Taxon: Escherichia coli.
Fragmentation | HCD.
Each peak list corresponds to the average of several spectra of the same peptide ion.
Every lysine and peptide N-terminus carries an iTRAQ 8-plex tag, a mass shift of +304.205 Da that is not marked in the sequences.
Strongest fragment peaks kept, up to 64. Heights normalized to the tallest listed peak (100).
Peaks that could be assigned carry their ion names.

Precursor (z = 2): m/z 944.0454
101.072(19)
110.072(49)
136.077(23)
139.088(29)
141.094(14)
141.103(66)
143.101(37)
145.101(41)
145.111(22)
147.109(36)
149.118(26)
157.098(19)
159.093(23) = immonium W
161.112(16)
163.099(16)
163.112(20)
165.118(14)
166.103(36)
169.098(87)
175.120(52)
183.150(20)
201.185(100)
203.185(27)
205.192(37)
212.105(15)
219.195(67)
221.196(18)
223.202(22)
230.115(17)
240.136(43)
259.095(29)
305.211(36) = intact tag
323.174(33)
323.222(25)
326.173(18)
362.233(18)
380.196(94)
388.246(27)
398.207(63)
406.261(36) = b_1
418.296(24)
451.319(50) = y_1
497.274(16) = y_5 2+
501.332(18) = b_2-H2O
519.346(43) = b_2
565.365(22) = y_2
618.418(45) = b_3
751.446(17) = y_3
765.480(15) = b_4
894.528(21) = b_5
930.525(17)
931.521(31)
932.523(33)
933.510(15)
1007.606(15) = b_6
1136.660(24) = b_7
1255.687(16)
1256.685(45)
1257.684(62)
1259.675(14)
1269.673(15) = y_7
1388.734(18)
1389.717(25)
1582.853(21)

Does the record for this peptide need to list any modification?
None to report.

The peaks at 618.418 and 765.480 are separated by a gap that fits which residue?
The step is 147.062; phenylalanine (F) has residue mass 147.068 and matches it.

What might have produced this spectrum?
TLVFELEWNK, secure

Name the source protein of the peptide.
Phenylalanine--tRNA ligase beta subunit (pheT, P07395), residues 679 to 688.